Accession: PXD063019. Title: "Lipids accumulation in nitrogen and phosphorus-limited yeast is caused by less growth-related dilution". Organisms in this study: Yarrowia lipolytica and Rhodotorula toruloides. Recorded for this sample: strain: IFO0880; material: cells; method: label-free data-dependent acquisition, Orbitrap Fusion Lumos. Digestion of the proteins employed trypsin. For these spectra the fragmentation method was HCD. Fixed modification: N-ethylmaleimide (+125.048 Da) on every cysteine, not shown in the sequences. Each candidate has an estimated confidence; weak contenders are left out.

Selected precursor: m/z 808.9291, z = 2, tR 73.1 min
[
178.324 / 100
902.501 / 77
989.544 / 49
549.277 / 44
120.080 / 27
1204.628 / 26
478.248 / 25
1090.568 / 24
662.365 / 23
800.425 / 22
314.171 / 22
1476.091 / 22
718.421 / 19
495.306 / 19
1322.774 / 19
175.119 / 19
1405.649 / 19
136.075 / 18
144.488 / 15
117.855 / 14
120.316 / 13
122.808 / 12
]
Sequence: IGLENTSPSPIDFVK (probable, 90%)
Theoretical neutral mass: 1615.8457 Da
Explained intensity: 39%
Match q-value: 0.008
Assigned peaks: 120.080 [immonium F] | 718.421 [y6] | 800.425 [p-17(2+)] | 902.501 [y8] | 989.544 [y9] | 1090.568 [y10] | 1204.628 [y11]